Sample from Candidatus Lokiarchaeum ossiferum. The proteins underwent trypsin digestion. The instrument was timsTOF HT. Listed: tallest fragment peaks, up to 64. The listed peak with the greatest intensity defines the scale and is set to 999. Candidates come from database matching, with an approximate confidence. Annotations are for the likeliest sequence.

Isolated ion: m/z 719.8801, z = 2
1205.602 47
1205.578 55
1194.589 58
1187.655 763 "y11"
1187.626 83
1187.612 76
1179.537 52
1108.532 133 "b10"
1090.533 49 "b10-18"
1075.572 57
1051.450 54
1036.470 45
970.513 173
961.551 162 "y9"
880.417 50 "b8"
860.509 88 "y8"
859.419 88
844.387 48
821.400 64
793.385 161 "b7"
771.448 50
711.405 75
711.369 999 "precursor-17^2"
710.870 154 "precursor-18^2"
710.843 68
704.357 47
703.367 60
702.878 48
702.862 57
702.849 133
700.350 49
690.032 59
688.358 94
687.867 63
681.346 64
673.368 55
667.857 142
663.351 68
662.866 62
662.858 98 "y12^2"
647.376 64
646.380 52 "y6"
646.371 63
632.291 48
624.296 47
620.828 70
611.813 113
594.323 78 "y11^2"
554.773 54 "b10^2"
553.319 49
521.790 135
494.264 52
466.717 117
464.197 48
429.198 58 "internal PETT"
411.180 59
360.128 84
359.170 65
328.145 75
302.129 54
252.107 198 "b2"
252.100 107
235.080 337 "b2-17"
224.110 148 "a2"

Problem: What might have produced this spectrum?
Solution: NHPETTISVEIAK, 0.99

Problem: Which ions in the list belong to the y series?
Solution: y6, y8, y9, y11 and y12.

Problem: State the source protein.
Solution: Peptidase T (NEF87_000670, A0ABY6HLJ0), residues 310 to 322.

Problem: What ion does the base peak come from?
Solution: The identity of the m/z 711.369 peak is precursor-17^2: the whole peptide after loss of ammonia.

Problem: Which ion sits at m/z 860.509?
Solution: You are looking at y8 at m/z 860.509, which corresponds to the last 8 residues (TISVEIAK), charge 1+.